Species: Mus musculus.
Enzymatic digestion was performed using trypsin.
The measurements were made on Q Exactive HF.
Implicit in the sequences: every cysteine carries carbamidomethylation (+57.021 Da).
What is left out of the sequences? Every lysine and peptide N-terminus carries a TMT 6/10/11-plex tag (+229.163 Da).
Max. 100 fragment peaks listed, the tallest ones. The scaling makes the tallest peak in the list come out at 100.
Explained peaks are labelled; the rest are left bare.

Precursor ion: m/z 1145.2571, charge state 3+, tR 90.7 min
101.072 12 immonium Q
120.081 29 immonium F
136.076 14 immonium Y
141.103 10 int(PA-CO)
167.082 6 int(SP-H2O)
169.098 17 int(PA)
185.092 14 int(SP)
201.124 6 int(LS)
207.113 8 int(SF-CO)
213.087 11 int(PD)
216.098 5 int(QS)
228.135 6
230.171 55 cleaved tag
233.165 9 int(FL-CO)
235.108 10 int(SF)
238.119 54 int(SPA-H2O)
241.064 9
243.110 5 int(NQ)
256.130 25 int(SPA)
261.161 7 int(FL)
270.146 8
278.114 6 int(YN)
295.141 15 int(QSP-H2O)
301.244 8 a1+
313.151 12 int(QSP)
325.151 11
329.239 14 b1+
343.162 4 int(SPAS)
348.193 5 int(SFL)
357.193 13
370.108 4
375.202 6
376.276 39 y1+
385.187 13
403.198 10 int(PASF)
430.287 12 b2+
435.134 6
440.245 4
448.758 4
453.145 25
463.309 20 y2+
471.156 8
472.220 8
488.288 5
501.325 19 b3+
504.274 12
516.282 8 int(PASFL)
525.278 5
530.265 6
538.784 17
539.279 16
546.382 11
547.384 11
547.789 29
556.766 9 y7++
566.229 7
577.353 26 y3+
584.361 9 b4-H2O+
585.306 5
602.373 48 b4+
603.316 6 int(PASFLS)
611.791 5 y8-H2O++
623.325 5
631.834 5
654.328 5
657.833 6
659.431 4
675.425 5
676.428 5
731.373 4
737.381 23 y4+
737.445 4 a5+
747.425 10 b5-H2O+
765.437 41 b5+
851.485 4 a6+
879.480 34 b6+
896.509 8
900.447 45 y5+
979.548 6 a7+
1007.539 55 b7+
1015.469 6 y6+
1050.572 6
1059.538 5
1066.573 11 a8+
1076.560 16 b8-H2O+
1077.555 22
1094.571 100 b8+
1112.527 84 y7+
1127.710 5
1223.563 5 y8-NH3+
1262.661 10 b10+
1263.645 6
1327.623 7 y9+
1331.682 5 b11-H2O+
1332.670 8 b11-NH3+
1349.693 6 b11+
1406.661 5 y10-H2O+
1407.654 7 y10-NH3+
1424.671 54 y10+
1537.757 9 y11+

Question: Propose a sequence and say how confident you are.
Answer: VTATYNQSPASFLSSILPSQPDYCNSK
Confidence in the match: 99%

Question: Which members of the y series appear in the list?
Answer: y1, y2, y3, y4, y5, y6, y7, y9, y10 and y11.

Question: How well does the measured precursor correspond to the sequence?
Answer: With a calculated m/z of 1145.2498, the error comes to +6.3 ppm.

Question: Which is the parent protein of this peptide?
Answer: Myotilin (Myot, Q9JIF9), residues 84 to 110.